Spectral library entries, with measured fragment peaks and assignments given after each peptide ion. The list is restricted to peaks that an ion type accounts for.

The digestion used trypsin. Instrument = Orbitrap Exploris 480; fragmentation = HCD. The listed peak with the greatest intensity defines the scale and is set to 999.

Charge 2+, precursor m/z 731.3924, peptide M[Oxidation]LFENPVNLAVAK
    120.080|523 [imm. F]
    129.102|421 [y1-H2O+]
    130.086|152 [y1-NH3+]
    147.112|260 [y1+]
    197.128|118 [b2-CH4SO+]
    200.139|79 [y2-H2O+]
    201.123|105 [y2-NH3+]
    218.149|139 [y2+]
    228.134|113 [int. NL]
    233.131|999 [a2+]
    261.126|651 [b2+]
    277.119|110 [int. FE]
    284.194|50 [int. LAV]
    299.172|89 [int. NLA]
    311.172|139 [int. NPV]
    317.218|80 [y3+]
    344.195|129 [b3-CH4SO+]
    388.256|149 [y4+]
    408.194|354 [b3+]
    424.254|104 [int. PVNL]
    495.293|157 [int. PVNLA]
    501.343|72 [y5+]
    537.237|56 [b4+]
    594.357|80 [int. PVNLAV]
    615.380|132 [y6+]
    811.504|448 [y8+]
    925.547|166 [y9+]
    1054.584|211 [y10+]
    1201.660|195 [y11+]
Assignment confidence: 0.99

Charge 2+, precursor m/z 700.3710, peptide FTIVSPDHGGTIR
    110.071|497 [imm. H]
    120.080|273 [imm. F]
    175.118|562 [y1+]
    221.128|291 [a2+]
    249.123|431 [b2+]
    344.196|648 [b3-H2O+]
    426.718|287 [y8++]
    470.237|386 [y9++]
    640.352|796 [y6+]
    852.428|909 [y8+]
    939.460|999 [y9+]
    1038.532|690 [y10+]
    1151.609|202 [y11+]
    1152.620|272 [y11+ isotope]
Assignment confidence: 0.90

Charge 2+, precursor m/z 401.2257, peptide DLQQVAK
    129.102|262 [y1-H2O+]
    130.086|154 [y1-NH3+]
    147.112|229 [y1+]
    200.138|43 [y2-H2O+]
    201.123|999 [a2+]
    218.149|172 [y2+]
    228.134|39 [int. QV]
    229.118|75 [b2+]
    257.124|92 [int. QQ]
    299.171|21 [int. QVA]
    317.218|94 [y3+]
    339.165|101 [b3-H2O+]
    356.191|43 [int. QQV]
    357.180|18 [b3+]
    427.262|30 [y4-H2O+]
    428.250|83 [y4-NH3+]
    445.277|83 [y4+]
    485.235|18 [b4+]
    556.308|280 [y5-NH3+]
    573.334|200 [y5+]
Assignment confidence: 0.99